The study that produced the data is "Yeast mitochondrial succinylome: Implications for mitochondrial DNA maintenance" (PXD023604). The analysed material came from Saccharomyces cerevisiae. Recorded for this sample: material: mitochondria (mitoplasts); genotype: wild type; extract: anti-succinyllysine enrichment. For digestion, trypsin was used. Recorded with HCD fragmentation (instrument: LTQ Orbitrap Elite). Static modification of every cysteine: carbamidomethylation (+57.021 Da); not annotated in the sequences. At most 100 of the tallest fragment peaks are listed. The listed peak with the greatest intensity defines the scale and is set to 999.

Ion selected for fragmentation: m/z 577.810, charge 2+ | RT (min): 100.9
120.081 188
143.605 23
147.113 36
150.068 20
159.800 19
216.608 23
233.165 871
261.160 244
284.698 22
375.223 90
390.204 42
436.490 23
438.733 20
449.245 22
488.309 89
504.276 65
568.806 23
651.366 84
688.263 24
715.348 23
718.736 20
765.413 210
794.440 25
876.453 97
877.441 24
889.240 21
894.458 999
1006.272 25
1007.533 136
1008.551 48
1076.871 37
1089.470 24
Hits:
1. FIENYLK(+100.02)K, 95%
Matched intensity: 89%
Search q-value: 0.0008
From protein: ATP synthase subunit K, mitochondrial (ATP19, P81451)
Residues: 54-61
Species: Saccharomyces cerevisiae
Precursor neutral mass: 1153.605 Da
Ion assignments:
y1 147.113
y2 375.223
y3 488.309
y4 651.366
y5 765.413
y6 894.458
y7 1007.533
y7++ 504.276
b2 261.160
b3 390.204
y6-H2O 876.453
y6-NH3 877.441
y6-H2O++ 438.733
a2 233.165
parent-H2O++ 568.806
F immonium 120.081